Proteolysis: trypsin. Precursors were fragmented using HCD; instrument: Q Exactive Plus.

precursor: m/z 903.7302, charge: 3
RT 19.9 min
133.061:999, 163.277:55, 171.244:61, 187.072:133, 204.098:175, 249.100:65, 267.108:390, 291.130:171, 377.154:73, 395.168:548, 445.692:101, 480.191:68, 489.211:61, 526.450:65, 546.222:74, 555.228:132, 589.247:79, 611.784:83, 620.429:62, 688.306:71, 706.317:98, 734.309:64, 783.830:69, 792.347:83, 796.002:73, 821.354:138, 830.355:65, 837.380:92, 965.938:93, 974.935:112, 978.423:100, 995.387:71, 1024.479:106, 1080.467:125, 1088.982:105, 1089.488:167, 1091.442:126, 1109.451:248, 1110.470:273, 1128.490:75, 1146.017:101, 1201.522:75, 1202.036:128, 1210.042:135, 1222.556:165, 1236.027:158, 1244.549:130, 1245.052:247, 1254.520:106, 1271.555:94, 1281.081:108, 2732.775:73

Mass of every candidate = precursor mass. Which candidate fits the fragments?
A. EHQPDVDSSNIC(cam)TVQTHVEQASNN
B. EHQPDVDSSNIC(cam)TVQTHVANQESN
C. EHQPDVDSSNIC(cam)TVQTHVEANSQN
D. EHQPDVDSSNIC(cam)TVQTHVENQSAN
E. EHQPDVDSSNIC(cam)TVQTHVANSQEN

Which one? D, EHQPDVDSSNIC(cam)TVQTHVENQSAN.

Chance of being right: 99%
Explained peaks: 133.06 is y1 | 204.10 is y2 | 291.13 is y3 | 267.11 is b2 | 395.17 is b3 | 706.32 is b6 | 821.35 is b7 | 1109.45 is b10 | 555.23 is b10^2 | 1222.56 is b11 | 974.94 is b17^2 | 1024.48 is b18^2 | 1088.98 is b19^2 | 1146.02 is b20^2 | 1210.04 is b21^2 | 187.07 is y2-17 | 1110.47 is y10-17 | 792.35 is y14-17^2 | 249.10 is b2-18 | 377.15 is b3-18 | 589.25 is b5-18 | 688.31 is b6-18 | 445.69 is b8-18^2 | 489.21 is b9-18^2 | 1091.44 is b10-18 | 546.22 is b10-18^2 | 965.94 is b17-18^2 | 1080.47 is b19-17^2 | 1201.52 is b21-17^2 | 1244.55 is b22-18^2 | 1245.05 is b22-17^2 | 1089.49 is b19^2+i